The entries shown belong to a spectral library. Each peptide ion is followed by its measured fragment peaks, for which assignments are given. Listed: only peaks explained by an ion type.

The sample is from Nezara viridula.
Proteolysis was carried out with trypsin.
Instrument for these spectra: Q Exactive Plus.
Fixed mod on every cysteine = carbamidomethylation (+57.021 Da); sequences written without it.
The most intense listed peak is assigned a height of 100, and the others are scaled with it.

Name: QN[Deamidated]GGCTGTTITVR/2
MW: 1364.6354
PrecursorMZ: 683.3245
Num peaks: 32
101.071 4 a(1)
133.043 5 immonium C(cam)
175.119 13 y(1)
218.060 2 GC internal
226.082 3 b(2)-18
227.066 2 b(2)-17
244.093 1 b(2)
257.161 1 y(2)-17
274.186 5 y(2)
284.087 4 b(3)-17
340.123 3 b(4)-18
341.108 19 b(4)-17
358.135 23 b(4)
375.234 21 y(3)
488.318 8 y(4)
495.757 1 y(9)-18^2+
501.140 5 b(5)-17
504.761 2 y(9)^2+
589.366 16 y(5)
602.188 2 b(6)-17
674.319 100 precursor-18^2+
690.413 11 y(6)
729.424 3 y(7)-18
747.435 44 y(7)
760.257 1 b(8)-17
830.471 3 y(8)-18
848.482 35 y(8)
973.404 1 b(10)-18
1008.513 7 y(9)
1065.537 5 y(10)
1122.560 6 y(11)
1237.584 6 y(12)
Reliability: very high

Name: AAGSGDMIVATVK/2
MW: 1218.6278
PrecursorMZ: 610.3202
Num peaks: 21
86.097 45 immonium L/I
104.053 36 immonium M
115.087 100 a(2)
129.102 40 y(1)-18
130.086 10 y(1)-17
143.081 97 b(2)
147.112 31 y(1)
200.103 31 b(3)
246.180 18 y(2)
269.123 9 b(4)-18
287.135 10 b(4)
347.229 21 y(3)
418.265 25 y(4)
517.335 56 y(5)
530.279 21 y(11)-18^2+
630.415 34 y(6)
761.456 29 y(7)
876.474 20 y(8)
933.508 51 y(9)
1020.524 30 y(10)
1077.559 64 y(11)
Reliability: very high